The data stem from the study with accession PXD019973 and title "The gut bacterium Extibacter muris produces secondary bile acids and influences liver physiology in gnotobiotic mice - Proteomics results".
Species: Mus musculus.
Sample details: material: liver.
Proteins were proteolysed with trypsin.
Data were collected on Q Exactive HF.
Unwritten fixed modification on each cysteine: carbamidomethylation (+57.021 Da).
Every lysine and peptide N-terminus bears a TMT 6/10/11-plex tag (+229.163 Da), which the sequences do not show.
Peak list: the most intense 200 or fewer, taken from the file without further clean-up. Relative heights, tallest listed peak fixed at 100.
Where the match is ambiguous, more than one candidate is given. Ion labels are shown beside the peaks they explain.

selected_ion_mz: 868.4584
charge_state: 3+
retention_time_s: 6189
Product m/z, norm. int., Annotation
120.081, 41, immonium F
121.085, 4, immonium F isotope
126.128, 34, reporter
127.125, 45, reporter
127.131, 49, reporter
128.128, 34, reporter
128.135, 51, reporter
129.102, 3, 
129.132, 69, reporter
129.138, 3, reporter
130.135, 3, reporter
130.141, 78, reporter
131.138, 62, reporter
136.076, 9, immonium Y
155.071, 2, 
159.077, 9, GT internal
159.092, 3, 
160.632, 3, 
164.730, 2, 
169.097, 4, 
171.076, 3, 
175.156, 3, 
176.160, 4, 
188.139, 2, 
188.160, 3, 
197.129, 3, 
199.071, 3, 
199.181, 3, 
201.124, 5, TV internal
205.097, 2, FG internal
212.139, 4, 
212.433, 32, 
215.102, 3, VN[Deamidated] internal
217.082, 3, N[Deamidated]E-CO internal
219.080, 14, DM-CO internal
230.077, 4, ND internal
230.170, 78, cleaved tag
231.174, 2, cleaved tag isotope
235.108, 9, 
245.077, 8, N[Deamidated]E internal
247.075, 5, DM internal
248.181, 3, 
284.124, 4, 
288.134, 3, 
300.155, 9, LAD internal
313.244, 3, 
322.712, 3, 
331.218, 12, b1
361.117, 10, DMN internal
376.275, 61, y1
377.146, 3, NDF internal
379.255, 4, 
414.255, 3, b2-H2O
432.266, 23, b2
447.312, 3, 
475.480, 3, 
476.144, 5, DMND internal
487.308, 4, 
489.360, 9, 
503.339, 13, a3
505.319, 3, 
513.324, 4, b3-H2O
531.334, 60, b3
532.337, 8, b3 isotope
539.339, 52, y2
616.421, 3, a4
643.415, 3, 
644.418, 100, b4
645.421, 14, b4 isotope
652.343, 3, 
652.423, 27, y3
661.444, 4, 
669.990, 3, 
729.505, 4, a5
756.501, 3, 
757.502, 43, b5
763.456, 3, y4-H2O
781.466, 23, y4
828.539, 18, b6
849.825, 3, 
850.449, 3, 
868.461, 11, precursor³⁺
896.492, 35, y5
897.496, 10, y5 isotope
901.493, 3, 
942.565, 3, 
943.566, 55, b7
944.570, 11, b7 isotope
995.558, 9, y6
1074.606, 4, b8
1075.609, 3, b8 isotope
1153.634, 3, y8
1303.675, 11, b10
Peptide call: TTVLLADMNDFGTVN[Deamidated]EIYK
Assignment confidence: secure, 99%
Alternative assignments: none
Mods: deamidation on N15
Molecular formula: C111[13C]8H189N23[15N]2O37S
Error: -2.8 ppm
Explained intensity: 89%
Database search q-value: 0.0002
Organism: Mus musculus
Neutral mass: 2602.353 Da
Order not shown by the fragments: N9-D10, G12-T13